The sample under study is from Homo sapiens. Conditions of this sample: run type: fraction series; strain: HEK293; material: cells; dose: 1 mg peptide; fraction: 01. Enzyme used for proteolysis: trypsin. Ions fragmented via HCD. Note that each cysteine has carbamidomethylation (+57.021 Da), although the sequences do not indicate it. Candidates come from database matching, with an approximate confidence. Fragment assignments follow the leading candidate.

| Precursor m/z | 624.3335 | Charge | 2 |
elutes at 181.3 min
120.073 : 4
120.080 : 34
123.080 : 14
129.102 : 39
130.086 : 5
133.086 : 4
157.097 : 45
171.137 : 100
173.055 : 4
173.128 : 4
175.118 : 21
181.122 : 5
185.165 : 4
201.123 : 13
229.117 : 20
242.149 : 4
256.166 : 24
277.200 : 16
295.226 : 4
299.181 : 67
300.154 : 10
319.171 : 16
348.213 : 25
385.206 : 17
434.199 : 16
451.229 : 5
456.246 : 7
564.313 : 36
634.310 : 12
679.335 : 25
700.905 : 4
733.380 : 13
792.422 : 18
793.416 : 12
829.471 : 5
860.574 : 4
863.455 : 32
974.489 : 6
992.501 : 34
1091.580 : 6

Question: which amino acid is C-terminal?
Arginine, i.e. R.

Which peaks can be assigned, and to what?
175.118 -> y(1) +R | 451.229 -> y(3) +FE | 564.313 -> y(4) +L | 679.335 -> y(5) +D | 792.422 -> y(6) +L | 863.455 -> y(7) +A | 992.501 -> y(8) +E | 1091.580 -> y(9) +V | 157.097 -> b(1) +[+43.0058]-L | 256.166 -> b(2) +V | 385.206 -> b(3) +E | 456.246 -> b(4) +A | 434.199 -> y(3)-NH3 | 974.489 -> y(8)-H2O | 129.102 -> a(1) | 201.123 -> internal-VE-CO | 229.117 -> internal-VE | 300.154 -> internal-VEA | 120.080 -> imm F

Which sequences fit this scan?
  [+43.0058]-LVEALDLFER [0.99]

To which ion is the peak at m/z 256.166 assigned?
For m/z 256.166, the assignment is b(2): the first 2 residues (LV), charge 1+.

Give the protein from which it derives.
Pentatricopeptide repeat-containing protein 1, mitochondrial (PTCD1, O75127), residues 152 to 161.